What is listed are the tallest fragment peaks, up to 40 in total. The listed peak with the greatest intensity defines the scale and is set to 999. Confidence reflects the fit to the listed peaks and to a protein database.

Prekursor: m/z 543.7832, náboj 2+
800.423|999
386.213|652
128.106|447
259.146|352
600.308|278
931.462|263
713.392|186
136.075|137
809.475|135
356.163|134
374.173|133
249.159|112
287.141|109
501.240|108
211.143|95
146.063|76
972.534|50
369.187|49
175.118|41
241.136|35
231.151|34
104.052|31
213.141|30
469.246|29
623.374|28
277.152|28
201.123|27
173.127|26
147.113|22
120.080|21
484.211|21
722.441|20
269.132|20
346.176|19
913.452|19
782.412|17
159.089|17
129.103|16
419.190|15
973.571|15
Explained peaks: 175.118 y1 +R | 386.213 y3 +PN | 501.240 y4 +D | 600.308 y5 +V | 713.392 y6 +I | 800.423 y7 +S | 931.462 y8 +M | 287.141 b2 +(ac)-IM | 374.173 b3 +S | 369.187 y3-NH3 | 484.211 y4-NH3 | 782.412 y7-H2O | 913.452 y8-H2O | 269.132 b2-H2O | 356.163 b3-H2O | 469.246 b4-H2O | 128.106 a1 | 259.146 a2 | 346.176 a3 | 173.127 internal SI-CO | 201.123 internal SI | 104.052 immonium M
Assignment: (ac)-IMSIVDPNR
Assignment confidence: 0.99
Modified residues: acetylation on the N-terminus
Mass error: -1.9 ppm
Matched intensity: 82%
Species: Homo sapiens
Order taken from the database: P7-N8

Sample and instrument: In terms of species, the sample is from Homo sapiens. The protease used was trypsin. For these spectra the fragmentation method was HCD.